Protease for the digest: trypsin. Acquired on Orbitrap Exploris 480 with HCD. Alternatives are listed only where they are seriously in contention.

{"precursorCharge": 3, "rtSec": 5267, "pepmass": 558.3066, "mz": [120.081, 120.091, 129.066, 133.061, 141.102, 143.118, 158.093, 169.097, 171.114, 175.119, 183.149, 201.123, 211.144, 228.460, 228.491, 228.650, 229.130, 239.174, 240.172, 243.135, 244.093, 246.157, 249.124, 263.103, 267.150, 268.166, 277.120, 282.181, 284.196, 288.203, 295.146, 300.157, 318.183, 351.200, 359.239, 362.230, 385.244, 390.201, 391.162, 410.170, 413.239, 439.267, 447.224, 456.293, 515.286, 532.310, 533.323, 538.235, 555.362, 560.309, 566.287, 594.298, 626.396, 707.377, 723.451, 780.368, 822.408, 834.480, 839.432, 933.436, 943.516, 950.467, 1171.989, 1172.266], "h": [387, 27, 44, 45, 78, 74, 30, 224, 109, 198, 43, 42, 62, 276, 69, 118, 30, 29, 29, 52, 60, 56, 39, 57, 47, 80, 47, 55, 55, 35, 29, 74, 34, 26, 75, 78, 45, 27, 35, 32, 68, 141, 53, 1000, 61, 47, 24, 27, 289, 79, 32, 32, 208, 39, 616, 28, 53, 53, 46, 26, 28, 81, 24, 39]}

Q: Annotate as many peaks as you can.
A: 456.293 = y4; 723.451 = y7; 120.081 = immonium F; 555.362 = y5; 169.097 = int(PA); 626.396 = y6; 175.119 = y1; 439.267 = y4-NH3; 228.650 = y4++; 171.114 = b2; 950.467 = b8; 268.166 = int(PAV); 560.309 = b5; 362.230 = y7++; 141.102 = int(PA-CO); 359.239 = y3; 300.157 = int(GLE); 143.118 = a2; 413.239 = b4; 211.144 = int(PL); 244.093 = int(DQ); 263.103 = int(FD); 246.157 = y2; 282.181 = int(PLA); 284.196 = b3; 447.224 = int(GLEF); 834.480 = y8-NH3; 822.408 = b7; 243.135 = int(LE); 267.150 = int(FF-CO); 532.310 = a5; 277.120 = int(EF); 385.244 = a4; 183.149 = int(PL-CO); 707.377 = b6; 249.124 = int(EF-CO); 391.162 = int(FDQ); 410.170 = int(FFD); 229.130 = y2-NH3; 158.093 = y1-NH3; 295.146 = int(FF); 390.201 = int(LEF); 933.436 = b8-NH3

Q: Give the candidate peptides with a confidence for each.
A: LGLEFFDQPAVPLAR
Estimated probability: 0.99

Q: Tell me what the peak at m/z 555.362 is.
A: m/z 555.362 is labelled y5, which refers to the last 5 residues (VPLAR), charge 1+.

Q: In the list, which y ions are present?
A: y1, y2, y3, y4, y5, y6 and y7.